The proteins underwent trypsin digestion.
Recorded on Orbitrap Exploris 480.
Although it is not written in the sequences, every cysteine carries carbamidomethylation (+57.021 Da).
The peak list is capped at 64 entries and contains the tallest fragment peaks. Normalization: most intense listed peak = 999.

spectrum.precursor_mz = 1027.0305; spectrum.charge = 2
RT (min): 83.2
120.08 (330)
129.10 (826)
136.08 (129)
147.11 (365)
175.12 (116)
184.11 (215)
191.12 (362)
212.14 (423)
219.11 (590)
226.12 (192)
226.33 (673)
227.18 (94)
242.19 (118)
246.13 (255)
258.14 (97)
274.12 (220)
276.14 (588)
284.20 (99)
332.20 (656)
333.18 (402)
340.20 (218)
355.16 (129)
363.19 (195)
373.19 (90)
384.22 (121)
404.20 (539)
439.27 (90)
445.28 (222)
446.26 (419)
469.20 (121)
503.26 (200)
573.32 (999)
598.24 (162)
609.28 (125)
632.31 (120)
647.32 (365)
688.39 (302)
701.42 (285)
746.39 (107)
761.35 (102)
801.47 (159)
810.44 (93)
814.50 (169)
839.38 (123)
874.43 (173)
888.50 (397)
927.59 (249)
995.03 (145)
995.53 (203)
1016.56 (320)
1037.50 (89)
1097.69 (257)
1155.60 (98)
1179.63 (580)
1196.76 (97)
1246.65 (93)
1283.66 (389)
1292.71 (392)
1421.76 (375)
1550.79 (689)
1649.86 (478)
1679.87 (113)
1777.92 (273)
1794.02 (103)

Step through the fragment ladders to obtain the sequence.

From precursor m/z 1027.0305 and charge 2+, the neutral mass comes to 2052.046 Da.

From the C-terminus, the y series, with water plus one proton (19.018) as its origin:
y1 147.11: +128.09 = K
y ion 333.18: +186.07 = a gap (could be W, or A + D, or E + G, in either order)
y ion 446.26: +113.08 = L/I
y ion 688.39: +242.13 = a gap (could be E + L/I, or K + N, in either order)
y ion 801.47: +113.08 = L/I
y ion 888.50: +87.03 = S
y ion 1016.56: +128.06 = Q
y ion 1179.63: +163.07 = Y
y ion 1292.71: +113.08 = L/I
y ion 1421.76: +129.05 = E
y ion 1550.79: +129.03 = E
y ion 1649.86: +99.07 = V
From the last y ion up to MH+: 403.19 = an open gap

b ions in order from the N-terminus, measured from a proton (1.007):
b2 276.14: +275.13 = a gap (could be F + Q, or K + M(+15.99), in either order)
b3 404.20: +128.06 = Q
b4 503.26: +99.06 = V
b5 632.31: +129.05 = E
b6 761.35: +129.04 = E
b7 874.43: +113.08 = L/I
b8 1037.50: +163.07 = Y

These singly charged ions give only part of the sequence: (275.13 Da)QVEELYQSL(242.13 Da)L(186.07 Da)K. L stands for leucine or isoleucine, which have the same mass.

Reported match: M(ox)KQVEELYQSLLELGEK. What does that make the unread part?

The gap of 275.13 is M(ox)K, calculated 275.130.
The gap of 242.13 is LE, calculated 242.127.
The gap of 186.07 is GE, calculated 186.064.
Calculated mass 2052.045 Da; observed 2052.046 Da.

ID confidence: confident, 99%
Ion assignments:
129.10  y(1)-H2O
1550.79  y(13)
276.14  b(2)
1179.63  y(10)
404.20  b(3)
1649.86  y(14)
212.14  b(2)-CH4SO
446.26  y(4)
333.18  y(3)
888.50  y(8)
1292.71  y(11)
1421.76  y(12)
147.11  y(1)
1016.56  y(9)
688.39  y(6)
340.20  b(3)-CH4SO
995.53  p-CH4SO++ 13C
503.26  b(4)
874.43  b(7)
801.47  y(7)
995.03  p-CH4SO++
136.08  imm. Y
632.31  b(5)
761.35  b(6)
258.14  y(2)-H2O
227.18  internal LL
810.44  b(7)-CH4SO
439.27  b(4)-CH4SO
1037.50  b(8)
Another precursor seems to contribute: AFLLMVSQHQQPQENEVAVLLKPISEK (3+), giving b(2) 219.11, b(3) 332.20, y(3) 363.19, b(4) 445.28, y(5) 573.32, y(6) 701.42, y(7) 814.50, y(8) 927.59, y(10) 1097.69, b(10) 1155.60, y(11) 1196.76, b(11) 1283.66